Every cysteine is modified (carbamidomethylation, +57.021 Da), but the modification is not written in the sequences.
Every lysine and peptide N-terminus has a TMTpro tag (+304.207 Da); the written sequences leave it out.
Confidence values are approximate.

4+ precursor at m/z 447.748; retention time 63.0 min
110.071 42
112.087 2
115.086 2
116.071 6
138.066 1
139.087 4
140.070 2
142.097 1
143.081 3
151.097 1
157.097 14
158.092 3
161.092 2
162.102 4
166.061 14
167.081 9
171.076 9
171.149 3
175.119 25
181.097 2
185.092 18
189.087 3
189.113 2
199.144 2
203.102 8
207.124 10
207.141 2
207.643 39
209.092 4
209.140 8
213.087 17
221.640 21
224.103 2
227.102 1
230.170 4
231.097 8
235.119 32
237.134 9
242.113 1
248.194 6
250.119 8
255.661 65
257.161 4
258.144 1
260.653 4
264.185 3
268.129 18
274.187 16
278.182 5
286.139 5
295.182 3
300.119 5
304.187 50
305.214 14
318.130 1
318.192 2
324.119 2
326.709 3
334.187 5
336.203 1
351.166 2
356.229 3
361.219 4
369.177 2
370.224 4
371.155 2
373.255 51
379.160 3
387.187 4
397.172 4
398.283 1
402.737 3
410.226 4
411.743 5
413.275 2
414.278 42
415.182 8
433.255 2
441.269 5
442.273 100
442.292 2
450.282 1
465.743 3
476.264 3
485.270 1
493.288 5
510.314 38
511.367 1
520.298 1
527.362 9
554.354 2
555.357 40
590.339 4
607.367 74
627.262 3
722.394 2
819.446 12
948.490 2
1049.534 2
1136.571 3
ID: HLPSTEPDPHVVR 99%
Theoretical neutral mass: 1786.9651 Da
Share of listed intensity explained: 85%
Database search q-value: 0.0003
From protein: Heterogeneous nuclear ribonucleoprotein U-like protein 1 (HNRNPUL1, Q9BUJ2)
Taxon: Homo sapiens
Observed mass: 1786.963 Da
Peak labels:
110.071	imm H
112.087	imm R-NH3
157.097	internal PS-CO
158.092	y1-NH3
161.092	internal ST-CO
167.081	internal PS-H2O
171.076	internal ST-H2O
171.149	internal VV-CO
175.119	y1
185.092	internal PS
189.087	internal ST
199.144	internal VV
203.102	internal TE-CO
207.124	internal PH-CO
209.092	internal EP-H2O
209.140	internal HV-CO
213.087	internal PD
221.640	b1++
227.102	internal EP
231.097	internal TE
235.119	internal PH
237.134	internal HV
255.661	y4++
257.161	y2-NH3
268.129	internal PST-H2O
274.187	y2
278.182	b2++
286.139	internal PST
300.119	internal STE-H2O
304.187	y5++
305.214	cleaved tag
318.130	internal STE
326.709	b3++
334.187	internal PHV
336.203	internal HVV
356.229	y3-NH3
361.219	b4-H2O++
370.224	b4++
373.255	y3
410.226	y7++
411.743	b5-H2O++
414.278	a1
415.182	internal PSTE
433.255	internal PHVV
442.273	b1
465.743	y8-H2O++
476.264	b6-H2O++
485.270	b6++
493.288	y4-NH3
510.314	y4
527.362	a2
555.357	b2
590.339	y5-NH3
607.367	y5
627.262	internal PSTEPD
722.394	y6
819.446	y7
948.490	y8
1049.534	y9
1136.571	y10

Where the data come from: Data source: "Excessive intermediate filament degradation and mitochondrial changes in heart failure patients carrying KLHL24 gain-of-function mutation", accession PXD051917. Sample organism: Homo sapiens. Enzyme: trypsin. Peptides were fragmented with HCD and the spectra were recorded on Orbitrap Exploris 480.